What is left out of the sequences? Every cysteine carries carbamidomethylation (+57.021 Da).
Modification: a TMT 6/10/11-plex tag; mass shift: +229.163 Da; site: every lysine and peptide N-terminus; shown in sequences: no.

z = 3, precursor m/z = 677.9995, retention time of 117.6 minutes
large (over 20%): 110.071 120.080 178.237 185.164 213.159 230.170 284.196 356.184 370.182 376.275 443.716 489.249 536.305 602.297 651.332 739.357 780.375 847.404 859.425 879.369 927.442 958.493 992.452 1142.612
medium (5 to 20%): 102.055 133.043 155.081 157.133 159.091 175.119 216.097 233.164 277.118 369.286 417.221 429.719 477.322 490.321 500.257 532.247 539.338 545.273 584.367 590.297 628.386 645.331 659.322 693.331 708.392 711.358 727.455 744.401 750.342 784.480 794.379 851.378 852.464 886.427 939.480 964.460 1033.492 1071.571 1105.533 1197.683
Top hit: DEAGHFLWPGFGENAR
Estimated confidence: very strong, 99%
Elemental formula: C90[13C]4H131N24[15N]O26 | Bond coverage: 8 of 15 | Protein match: phosphoenolpyruvate carboxykinase (GTP) (PCK2, A0ABI7ZXR9) | Organism: Felis catus | Residues whose order the peaks leave open: D1-A3, P9-G10, F11-A15
Annotation: 175.119: y1, 693.331: y6, 847.404: y8, 1033.492: y9, 545.273: b3, 602.297: b4, 739.357: b5, 370.182: b5^2, 886.427: b6, 443.716: b6^2, 500.257: b7^2, 711.358: a5, 102.055: immonium E, 110.071: immonium H, 120.080: immonium F, 159.091: immonium W, 230.170: whole tag

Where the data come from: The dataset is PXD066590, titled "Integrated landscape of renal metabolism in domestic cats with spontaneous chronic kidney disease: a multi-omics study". Sample source (organism): Felis catus. Experimental condition: material: kidney cortex. Digestion enzyme: trypsin. The peptides were measured on Orbitrap Fusion Lumos.